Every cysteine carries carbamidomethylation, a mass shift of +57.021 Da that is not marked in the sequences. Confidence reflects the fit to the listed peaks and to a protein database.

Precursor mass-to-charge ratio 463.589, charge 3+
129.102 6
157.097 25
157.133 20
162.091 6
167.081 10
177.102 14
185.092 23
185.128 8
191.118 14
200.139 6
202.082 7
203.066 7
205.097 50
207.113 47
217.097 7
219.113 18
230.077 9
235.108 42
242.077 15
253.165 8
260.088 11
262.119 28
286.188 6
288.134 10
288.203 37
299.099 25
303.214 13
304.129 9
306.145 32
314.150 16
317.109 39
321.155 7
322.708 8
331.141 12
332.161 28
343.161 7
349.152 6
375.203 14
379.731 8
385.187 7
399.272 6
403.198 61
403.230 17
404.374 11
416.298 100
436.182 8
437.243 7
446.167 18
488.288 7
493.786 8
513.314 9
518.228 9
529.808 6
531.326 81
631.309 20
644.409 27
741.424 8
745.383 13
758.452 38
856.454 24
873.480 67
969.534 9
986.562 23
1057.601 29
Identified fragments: 129.102 is y1-H2O, 157.097 is a2, 157.133 is int. AI-CO, 167.081 is b2-H2O, 185.092 is b2, 185.128 is int. AI, 191.118 is int. FA-CO, 200.139 is y3-NH3++, 202.082 is int. DN-CO, 207.113 is int. SF-CO, 217.097 is int. SF-H2O, 219.113 is int. FA, 230.077 is int. DN, 235.108 is int. SF, 286.188 is y2-NH3, 288.134 is int. SFA-H2O, 303.214 is y2, 306.145 is int. SFA, 314.150 is b3-H2O, 322.708 is y5++, 332.161 is b3, 343.161 is int. IDN, 375.203 is a4, 379.731 is y6++, 385.187 is b4-H2O, 399.272 is y3-NH3, 403.198 is b4, 416.298 is y3, 437.243 is y7++, 493.786 is y8++, 513.314 is y4-H2O, 531.326 is y4, 631.309 is b6, 644.409 is y5, 741.424 is y6-NH3, 758.452 is y6, 856.454 is y7-NH3, 873.480 is y7, 969.534 is y8-NH3, 986.562 is y8, 1057.601 is y9
Putative peptide: PSFAIDNLDIRK 0.99
Mods: none
Elemental formula: C62H101N17O19
Theoretical neutral mass: 1387.7460 Da
Explained intensity: 71%
Bond coverage: 9 of 11
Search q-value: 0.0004
From protein: Endonuclease/exonuclease/phosphatase (Fjoh_0074, A5FNW0)
Protein's organism: Flavobacterium johnsoniae
Measured neutral mass: 1387.745 Da

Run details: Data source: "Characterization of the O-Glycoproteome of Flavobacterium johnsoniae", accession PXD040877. Material from Flavobacterium johnsoniae UW101 was analysed. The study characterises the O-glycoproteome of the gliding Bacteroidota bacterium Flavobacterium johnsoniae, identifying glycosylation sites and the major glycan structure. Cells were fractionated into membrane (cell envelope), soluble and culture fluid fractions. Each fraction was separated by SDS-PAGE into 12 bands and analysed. Experimental condition: strain: UW101; extract: SDS-PAGE gel bands, trypsin digest. Proteins were proteolysed with trypsin. Measurements were performed with Orbitrap Fusion Lumos as the instrument.